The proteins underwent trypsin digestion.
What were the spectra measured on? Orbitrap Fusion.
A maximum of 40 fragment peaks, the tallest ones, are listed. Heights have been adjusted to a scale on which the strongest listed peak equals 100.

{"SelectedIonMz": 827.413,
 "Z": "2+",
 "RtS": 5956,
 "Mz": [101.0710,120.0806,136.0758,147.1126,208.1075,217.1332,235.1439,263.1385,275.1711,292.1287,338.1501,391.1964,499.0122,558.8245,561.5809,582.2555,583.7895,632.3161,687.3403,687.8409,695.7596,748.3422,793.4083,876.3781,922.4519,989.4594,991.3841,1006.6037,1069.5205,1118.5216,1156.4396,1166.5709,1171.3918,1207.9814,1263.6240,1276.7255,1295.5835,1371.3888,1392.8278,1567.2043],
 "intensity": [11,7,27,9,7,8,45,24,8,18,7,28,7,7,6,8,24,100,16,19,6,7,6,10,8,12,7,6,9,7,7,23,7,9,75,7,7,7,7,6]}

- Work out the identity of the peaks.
  147.1126: y1+ +K | 275.1711: y2+ +Q | 793.4083: y6+ | 922.4519: y7+ +E | 1069.5205: y8+ +F | 1166.5709: y9+ +P | 583.7895: y9++ | 1263.6240: y10+ +P | 632.3161: y10++ | 263.1385: b2+ +VY | 391.1964: b3+ +Q | 687.3403: y11-H2O++ | 235.1439: a2+ | 292.1287: internal YQ | 101.0710: Q immonium | 120.0806: F immonium | 136.0758: Y immonium | 687.8409: y11-H2O++ 13C

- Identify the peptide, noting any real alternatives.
  VYQPPFEEFELQK [99%]

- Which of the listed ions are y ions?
  y1, y2, y6, y7, y8, y9 and y10.

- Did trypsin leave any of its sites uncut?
  No missed sites.

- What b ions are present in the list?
  b2 and b3.